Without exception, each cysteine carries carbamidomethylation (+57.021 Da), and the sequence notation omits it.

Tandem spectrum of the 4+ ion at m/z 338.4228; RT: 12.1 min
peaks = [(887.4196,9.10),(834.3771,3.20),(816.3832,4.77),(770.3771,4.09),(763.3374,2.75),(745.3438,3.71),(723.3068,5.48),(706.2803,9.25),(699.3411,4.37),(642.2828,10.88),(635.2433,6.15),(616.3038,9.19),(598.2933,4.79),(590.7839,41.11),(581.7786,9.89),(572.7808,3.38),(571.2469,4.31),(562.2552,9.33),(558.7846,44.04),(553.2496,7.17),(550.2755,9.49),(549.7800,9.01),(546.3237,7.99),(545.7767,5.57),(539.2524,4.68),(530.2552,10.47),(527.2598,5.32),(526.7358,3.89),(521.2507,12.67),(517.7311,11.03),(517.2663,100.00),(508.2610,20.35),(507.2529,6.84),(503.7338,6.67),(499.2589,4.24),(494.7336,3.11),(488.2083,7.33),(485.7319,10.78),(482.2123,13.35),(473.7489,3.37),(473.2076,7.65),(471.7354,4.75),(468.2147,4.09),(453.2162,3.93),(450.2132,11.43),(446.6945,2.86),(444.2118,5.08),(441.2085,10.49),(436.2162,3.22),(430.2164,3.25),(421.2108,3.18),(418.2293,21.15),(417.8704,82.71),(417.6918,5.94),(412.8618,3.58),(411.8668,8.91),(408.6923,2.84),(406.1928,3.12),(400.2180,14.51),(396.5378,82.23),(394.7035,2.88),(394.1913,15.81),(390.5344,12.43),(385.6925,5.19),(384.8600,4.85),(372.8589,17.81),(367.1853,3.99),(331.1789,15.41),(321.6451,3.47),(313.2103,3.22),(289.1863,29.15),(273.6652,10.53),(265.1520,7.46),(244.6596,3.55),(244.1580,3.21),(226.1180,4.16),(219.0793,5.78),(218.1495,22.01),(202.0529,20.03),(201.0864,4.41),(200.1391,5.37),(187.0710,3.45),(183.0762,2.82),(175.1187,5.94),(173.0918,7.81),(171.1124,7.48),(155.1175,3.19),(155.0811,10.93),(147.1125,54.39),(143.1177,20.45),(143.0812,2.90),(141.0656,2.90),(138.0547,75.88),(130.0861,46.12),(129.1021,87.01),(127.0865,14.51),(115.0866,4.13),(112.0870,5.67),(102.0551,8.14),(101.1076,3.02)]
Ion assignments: 101.11: imm(K) | 102.06: imm(E) | 112.09: imm(R-NH3) | 115.09: AA-CO internal | 129.10: y1-H2O | 130.09: y1-NH3 | 143.08: AA internal | 143.12: a2 | 147.11: y1 | 171.11: b2 | 173.09: EA-CO internal | 183.08: EA-H2O internal | 200.14: y2-H2O | 201.09: EA internal | 218.15: y2 | 219.08: AM[Oxidation] internal | 265.15: y5-NH3++ | 273.67: y5++ | 289.19: y3 | 331.18: y6++ | 394.19: y10+++ | 400.22: y4-H2O | 417.87: y11+++ | 418.23: y4 | 473.75: y8++ | 488.21: SRED internal | 508.26: y9-H2O++ | 517.27: y9++ | 546.32: y5 | 558.78: y10-CH4SO++ | 581.78: y10-H2O++ | 590.78: y10++
Leading candidate: VAM[Oxidation]SREDKEAAK (confidence 0.99)
Formula: C54H95N17O21S; Mass error: +0.9 ppm; Explained intensity: 55%; Cleavages seen: 10 of 11; Protein match: Multiple myeloma tumor-associated protein 2 (MMTAG2, Q9BU76); Location: 131-142; Protein's organism: Homo sapiens; Observed mass: 1349.662 Da; Order not fixed by the main ion series: R5-E6

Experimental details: The sample analysed here came from Homo sapiens. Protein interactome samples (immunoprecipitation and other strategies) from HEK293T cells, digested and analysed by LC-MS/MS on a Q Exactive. Recorded for this sample: strain: HEK293T; material: cells. The peptides come from proteins digested with trypsin. Ions fragmented via HCD.